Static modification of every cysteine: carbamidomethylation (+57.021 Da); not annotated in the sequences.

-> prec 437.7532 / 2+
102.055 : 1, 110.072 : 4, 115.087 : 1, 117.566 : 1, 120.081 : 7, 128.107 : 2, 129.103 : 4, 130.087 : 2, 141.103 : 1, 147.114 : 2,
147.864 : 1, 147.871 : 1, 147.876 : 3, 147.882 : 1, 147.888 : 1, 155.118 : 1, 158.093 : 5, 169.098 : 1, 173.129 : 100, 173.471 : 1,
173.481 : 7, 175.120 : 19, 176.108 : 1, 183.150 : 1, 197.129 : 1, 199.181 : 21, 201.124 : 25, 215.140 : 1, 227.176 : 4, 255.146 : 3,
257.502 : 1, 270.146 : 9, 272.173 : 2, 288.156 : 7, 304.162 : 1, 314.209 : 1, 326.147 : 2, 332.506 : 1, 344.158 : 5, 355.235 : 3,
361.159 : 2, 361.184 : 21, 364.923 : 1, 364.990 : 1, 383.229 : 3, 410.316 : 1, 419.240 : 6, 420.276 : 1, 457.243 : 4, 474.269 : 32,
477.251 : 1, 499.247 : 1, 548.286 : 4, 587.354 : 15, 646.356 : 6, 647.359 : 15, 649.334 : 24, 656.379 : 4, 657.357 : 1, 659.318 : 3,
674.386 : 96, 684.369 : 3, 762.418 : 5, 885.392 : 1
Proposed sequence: SLSLLGER
Confidence in the match: high
Modifications: none; Elemental formula: C37H67N11O13; Calculated monoisotopic mass: 873.4920 Da; Backbone bonds with an ion: 6 of 7; Protein: PBS lyase HEAT domain protein repeat-containing protein (DVU_2077, Q72AC0); Location: 250-257; Organism: Nitratidesulfovibrio vulgaris; Residues the ladder does not order: S1-L2
What each peak is:
| m/z | ion |
|---|---|
| 102.06 | Imm-E |
| 158.09 | y1-NH3 |
| 173.13 | a2 |
| 175.12 | y1 |
| 199.18 | LL-CO internal |
| 201.12 | b2 |
| 227.18 | LL internal |
| 270.15 | b3-H2O |
| 288.16 | b3 |
| 304.16 | y2 |
| 314.21 | LSL internal |
| 344.16 | y3-NH3 |
| 361.18 | y3 |
| 383.23 | b4-H2O |
| 457.24 | y4-NH3 |
| 474.27 | y4 |
| 587.35 | y5 |
| 656.38 | y6-H2O |
| 657.36 | y6-NH3 |
| 674.39 | y6 |

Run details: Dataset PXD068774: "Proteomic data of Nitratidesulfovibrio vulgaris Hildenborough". The sample was sourced from Nitratidesulfovibrio vulgaris str. Hildenborough. Recorded for this sample: strain: Hildenborough DSM 644; material: whole cell pellet; treatment: no sulfamethoxazole; dose: 0 µM; medium: hydrogen, acetate, sulfate; time: day 31, late stationary phase; extract: tryptic digest of crude extract. Digestion: trypsin. Instrument and fragmentation method: Orbitrap Fusion, HCD.